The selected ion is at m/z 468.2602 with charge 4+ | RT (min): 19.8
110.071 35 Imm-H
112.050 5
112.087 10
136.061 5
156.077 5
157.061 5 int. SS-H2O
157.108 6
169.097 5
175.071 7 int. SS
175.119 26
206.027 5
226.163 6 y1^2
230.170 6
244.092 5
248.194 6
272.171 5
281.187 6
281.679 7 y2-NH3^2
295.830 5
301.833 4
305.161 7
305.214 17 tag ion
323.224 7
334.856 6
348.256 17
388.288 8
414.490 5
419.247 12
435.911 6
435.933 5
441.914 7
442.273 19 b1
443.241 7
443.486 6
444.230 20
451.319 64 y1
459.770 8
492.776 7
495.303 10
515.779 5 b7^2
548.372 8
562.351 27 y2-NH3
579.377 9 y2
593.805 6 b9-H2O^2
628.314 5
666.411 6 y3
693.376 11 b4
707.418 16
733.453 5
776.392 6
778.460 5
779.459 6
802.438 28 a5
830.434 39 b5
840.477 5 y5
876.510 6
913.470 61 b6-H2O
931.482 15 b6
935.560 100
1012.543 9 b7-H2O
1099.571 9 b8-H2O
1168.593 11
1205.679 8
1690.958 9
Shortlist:
  (tmtpro)-HHGGHTVSSSQK(tmtpro), confident, 99%
Modified residues: a TMTpro tag on the N-terminus and a TMTpro tag on K12 | Chemical formula: C67[13C]14H130N22[15N]4O24 | Theoretical neutral mass: 1869.0102 Da | Mass error: +0.8 ppm | Matched intensity: 48% | Backbone bonds with an ion: 8 of 11 | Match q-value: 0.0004 | Source protein: Protein bassoon (Bsn, O88778) | Organism: Rattus norvegicus | Observed mass: 1869.012 Da | Order not shown by the fragments: H2-G4

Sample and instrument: The sample originates from Rattus norvegicus. Experimental condition: material: hippocampus; time: aged (70 weeks old at start); extract: phosphopeptide enrichment; tmt mix: ethanol gavage and water gavage rats; fraction: 4. Proteins were proteolysed with trypsin. Note that the instrument was Q Exactive HF.